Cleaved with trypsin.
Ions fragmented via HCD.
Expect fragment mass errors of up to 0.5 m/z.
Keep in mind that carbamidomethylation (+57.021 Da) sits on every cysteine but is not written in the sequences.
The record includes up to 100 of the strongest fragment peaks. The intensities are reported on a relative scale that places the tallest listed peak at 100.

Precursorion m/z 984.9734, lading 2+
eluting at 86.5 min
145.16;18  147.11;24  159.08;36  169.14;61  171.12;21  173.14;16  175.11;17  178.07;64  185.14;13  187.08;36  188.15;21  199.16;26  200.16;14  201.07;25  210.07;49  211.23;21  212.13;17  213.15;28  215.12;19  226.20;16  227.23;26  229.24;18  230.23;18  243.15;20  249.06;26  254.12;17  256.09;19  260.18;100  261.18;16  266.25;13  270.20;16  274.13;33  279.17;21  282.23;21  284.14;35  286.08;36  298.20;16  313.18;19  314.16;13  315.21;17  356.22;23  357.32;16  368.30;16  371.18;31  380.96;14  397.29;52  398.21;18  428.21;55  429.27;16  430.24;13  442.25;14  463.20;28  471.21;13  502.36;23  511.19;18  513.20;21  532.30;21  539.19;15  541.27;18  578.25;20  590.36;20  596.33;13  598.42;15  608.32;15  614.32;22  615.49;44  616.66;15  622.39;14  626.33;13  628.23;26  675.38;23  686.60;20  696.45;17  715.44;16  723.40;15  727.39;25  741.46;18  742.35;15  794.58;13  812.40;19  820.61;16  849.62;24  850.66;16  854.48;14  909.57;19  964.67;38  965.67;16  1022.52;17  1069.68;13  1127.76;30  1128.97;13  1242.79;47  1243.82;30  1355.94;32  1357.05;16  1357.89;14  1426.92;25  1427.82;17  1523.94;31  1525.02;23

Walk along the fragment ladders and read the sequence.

Precursor record: m/z 984.9734 | charge 2+ | neutral mass 1967.932 Da.

y series read C-terminus first; origin at water plus a proton (19.018):
y1 147.11: +128.09 = K/Q
y2 260.18: +113.07 = L/I
y4 502.36: +242.18 = a mass that would fit E + L/I, or K/Q + N
y5 615.49: +113.13 = L/I
y6 686.60: +71.11 = A
y7 849.62: +163.02 = Y
y8 964.67: +115.05 = D
y9 1127.76: +163.09 = Y
y10 1242.79: +115.03 = D
y11 1355.94: +113.15 = L/I
y12 1426.92: +70.98 = A
y13 1523.94: +97.02 = P
Subtract the last y ion from the whole peptide (MH+): 445.00 = a gap of unknown composition

Beginning at a proton (1.007), read the b ions from the N-terminus:
b ion 187.08: +186.07 = a mass that would fit W, or A + D, or E + G, or S + V
b ion 274.13: +87.05 = S
b ion 614.32: +340.19 = a gap of unknown composition
b ion 727.39: +113.07 = L/I

The complement of y 1523.94 lies 171.88 from b 274.13: a mass that would fit A + T, or D + G

So far the sequence reads [186.07 Da]S[171.88 Da]PALDYDYAL[242.18 Da]L(K/Q), with masses in place of the unread parts. L = Leu or Ile.

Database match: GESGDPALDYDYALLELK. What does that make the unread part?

186.07 = GE (calculated 186.064)
171.88 = GD (calculated 172.048)
242.18 = LE (calculated 242.127)
Its calculated mass is 1967.936 Da, and the precursor gives 1967.932.

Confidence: 0.99
Assignments: 260.18 (y2); 169.14 (b2-H2O); 428.21 (b5-H2O); 1242.79 (y10); 615.49 (y5); 964.67 (y8); 187.08 (b2); 159.08 (a2); 274.13 (b3); 1355.94 (y11); 1523.94 (y13); 1243.82 (y10 isotope); 1127.76 (y9); 1426.92 (y12); 727.39 (b8); 147.11 (y1); 849.62 (y7); 1525.02 (y13 isotope); 502.36 (y4); 614.32 (b7); 686.60 (y6); 313.18 (b4-H2O); 1427.82 (y12 isotope); 965.67 (y8 isotope); 850.66 (y7 isotope); 1357.05 (y11 isotope); 429.27 (b5-H2O isotope); 616.66 (y5 isotope); 596.33 (b7-H2O)